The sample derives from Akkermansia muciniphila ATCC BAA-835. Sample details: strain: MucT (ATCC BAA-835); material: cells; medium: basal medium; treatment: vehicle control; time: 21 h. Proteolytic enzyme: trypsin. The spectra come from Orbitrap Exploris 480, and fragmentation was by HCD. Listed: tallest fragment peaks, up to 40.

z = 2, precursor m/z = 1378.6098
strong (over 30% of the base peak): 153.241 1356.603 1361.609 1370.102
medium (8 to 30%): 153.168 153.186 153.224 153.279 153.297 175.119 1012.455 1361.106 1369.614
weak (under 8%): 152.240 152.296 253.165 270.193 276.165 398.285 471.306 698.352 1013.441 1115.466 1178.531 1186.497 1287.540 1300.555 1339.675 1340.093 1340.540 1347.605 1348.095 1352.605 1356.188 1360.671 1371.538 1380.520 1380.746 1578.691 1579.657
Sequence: LRKCQNCGSSTPGHTACPNCGTYTTR
How sure: probable, 90%
Modified residues: none
Monoisotopic mass: 2755.2047 Da
Mass error: +0.1 ppm
Share of listed intensity explained: 42%
Cleavages seen: 10 of 25
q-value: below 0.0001
Protein's organism: Akkermansia muciniphila
Neutral mass: 2755.205 Da
Peak assignments: 1370.102 precursor-NH3(2+), 1369.614 precursor-H2O(2+), 175.119 y1, 1012.455 y9, 1578.691 y15, 1178.531 b11, 253.165 b2-NH3, 698.352 y6, 1287.540 y12, 1115.466 y10, 398.285 b3, 1186.497 y11, 270.193 b2, 276.165 y2